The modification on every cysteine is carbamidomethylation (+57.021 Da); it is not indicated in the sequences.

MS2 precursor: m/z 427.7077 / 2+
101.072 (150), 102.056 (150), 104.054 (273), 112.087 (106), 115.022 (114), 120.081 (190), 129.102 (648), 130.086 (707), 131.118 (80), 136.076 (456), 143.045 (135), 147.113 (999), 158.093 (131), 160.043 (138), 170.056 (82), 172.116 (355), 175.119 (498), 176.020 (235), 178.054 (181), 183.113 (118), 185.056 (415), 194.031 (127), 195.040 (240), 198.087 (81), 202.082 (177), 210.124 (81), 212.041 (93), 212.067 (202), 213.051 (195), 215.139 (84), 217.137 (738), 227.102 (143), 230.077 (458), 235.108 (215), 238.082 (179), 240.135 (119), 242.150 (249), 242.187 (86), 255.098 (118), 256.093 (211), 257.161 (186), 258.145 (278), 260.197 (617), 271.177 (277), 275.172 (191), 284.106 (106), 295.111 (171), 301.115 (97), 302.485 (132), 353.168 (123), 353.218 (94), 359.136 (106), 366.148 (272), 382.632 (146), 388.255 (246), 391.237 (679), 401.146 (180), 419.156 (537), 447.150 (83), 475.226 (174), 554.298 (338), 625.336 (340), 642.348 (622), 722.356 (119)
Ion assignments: {"147.11": "y1 +K", "260.20": "y2 +I", "391.24": "y3 +M", "554.30": "y4 +Y", "625.34": "y5 +A", "230.08": "b2 +DN", "301.12": "b3 +A", "129.10": "y1-H2O", "130.09": "y1-NH3", "242.19": "y2-H2O", "722.36": "y6-NH3", "212.07": "b2-H2O", "213.05": "b2-NH3", "447.15": "b4-NH3", "202.08": "a2", "366.15": "internal AYM", "104.05": "imm(M)", "136.08": "imm(Y)"}
Leading candidate: DNAYMIK, 0.99
PTMs: none; Precursor error: +0.5 ppm; Bonds covered: 5 of 6; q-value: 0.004; Neutral mass: 853.401 Da; Stretches of unproven order: D1-N2

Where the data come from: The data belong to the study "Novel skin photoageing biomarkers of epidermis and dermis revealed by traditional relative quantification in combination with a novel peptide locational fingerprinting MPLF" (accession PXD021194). The sample analysed here came from Homo sapiens. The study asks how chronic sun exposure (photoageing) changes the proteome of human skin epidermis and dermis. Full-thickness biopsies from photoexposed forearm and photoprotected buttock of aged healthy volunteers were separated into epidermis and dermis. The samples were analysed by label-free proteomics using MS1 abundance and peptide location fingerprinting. Sample conditions: material: skin epidermis. The proteins were cleaved with trypsin. Acquisition details: instrument Q Exactive, fragmentation HCD.